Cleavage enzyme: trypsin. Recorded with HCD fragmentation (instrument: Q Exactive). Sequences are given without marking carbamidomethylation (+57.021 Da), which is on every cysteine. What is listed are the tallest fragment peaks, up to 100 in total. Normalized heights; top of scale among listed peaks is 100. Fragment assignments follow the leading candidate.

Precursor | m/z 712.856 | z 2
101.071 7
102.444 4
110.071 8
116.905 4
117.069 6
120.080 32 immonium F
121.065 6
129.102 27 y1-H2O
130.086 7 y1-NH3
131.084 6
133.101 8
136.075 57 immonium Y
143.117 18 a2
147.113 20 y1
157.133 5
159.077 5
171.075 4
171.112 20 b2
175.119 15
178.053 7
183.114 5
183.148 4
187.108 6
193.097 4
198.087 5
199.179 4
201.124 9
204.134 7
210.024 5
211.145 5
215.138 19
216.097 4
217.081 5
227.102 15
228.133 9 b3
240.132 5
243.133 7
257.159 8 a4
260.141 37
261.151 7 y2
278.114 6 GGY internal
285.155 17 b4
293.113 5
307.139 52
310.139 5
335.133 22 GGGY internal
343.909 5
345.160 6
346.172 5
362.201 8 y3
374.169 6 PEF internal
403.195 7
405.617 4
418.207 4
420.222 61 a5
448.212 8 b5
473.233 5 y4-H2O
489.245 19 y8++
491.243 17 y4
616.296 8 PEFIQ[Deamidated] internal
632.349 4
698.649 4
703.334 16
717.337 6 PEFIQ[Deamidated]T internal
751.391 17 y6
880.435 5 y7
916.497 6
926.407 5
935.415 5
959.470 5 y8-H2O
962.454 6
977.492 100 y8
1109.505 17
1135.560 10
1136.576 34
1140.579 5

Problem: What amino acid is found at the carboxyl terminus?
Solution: K, lysine.

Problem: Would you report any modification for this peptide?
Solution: Yes. To report: deamidation on Q10.

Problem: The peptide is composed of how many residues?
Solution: It has 13 residues.

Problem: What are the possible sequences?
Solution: {"LGGGYPEFIQ[Deamidated]TNK": 0.98}

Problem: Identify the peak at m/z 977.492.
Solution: The ion y8 accounts for m/z 977.492: the last 8 residues (PEFIQTNK), charge 1+.

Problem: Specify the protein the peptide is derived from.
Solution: Poly [ADP-ribose] polymerase (DDB_G0286613, Q54LJ4, Dictyostelium discoideum), residues 1180 to 1192.